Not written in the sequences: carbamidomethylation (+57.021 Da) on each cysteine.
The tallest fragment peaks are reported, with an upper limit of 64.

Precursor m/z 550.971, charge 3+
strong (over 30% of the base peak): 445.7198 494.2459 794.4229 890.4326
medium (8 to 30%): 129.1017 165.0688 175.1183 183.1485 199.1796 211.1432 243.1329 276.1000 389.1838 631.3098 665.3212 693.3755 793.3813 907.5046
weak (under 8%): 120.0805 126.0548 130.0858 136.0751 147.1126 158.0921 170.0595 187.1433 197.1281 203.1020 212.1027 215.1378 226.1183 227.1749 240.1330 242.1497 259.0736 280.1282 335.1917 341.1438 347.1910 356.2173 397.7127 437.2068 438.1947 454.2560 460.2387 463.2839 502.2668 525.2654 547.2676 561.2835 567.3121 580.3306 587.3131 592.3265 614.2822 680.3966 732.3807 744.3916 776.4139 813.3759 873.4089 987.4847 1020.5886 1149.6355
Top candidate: M(+15.99)QLLEIITTEKTSK - confident, 99%
Modifications: oxidation on M1
Chemical formula: C71H127N17O25S
Calculated monoisotopic mass: 1649.8910 Da
Protein match: Trifunctional enzyme subunit alpha, mitochondrial (HADHA, P40939)
Residues: 506-519
Stretches of unproven order: M1-Q2, T12-S13
Peak identities: 794.4229 is y7, 389.1838 is b3, 693.3755 is y6, 129.1017 is y1-H2O, 631.3098 is b5, 276.1000 is b2, 907.5046 is y8, 463.2839 is y4, 502.2668 is b4, 680.3966 is b6-CH4SO, 397.7127 is y7 2+, 592.3265 is y5, 335.1917 is y3, 147.1126 is y1, 744.3916 is b6, 356.2173 is internal LLE, 567.3121 is b5-CH4SO, 1020.5886 is y9, 1149.6355 is y10, 130.0858 is y1-NH3, 776.4139 is y7-H2O, 460.2387 is internal TTEK, 614.2822 is b5-NH3, 454.2560 is y8 2+, 212.1027 is b2-CH4SO, 259.0736 is b2-NH3, 347.1910 is y6 2+
Likely also present: LPPQDFLDR, charge 2, m/z 550.79; its peaks: 175.1183 is y1, 211.1432 is b2, 665.3212 is y5, 793.3813 is y6, 890.4326 is y7, 987.4847 is y8

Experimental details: organism=Homo sapiens. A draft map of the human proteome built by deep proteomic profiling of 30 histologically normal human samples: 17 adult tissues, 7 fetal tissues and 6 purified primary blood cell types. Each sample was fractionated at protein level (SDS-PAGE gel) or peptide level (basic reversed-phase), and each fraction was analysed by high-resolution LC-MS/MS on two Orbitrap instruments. Conditions of this sample: clinical group: histologically normal; time: fetal; material: heart; extract: basic reversed-phase peptide fractionation; method: basic reversed-phase fractionation, LTQ Orbitrap Elite; fraction: 17. Digestion enzyme: trypsin. For these spectra the fragmentation method was HCD.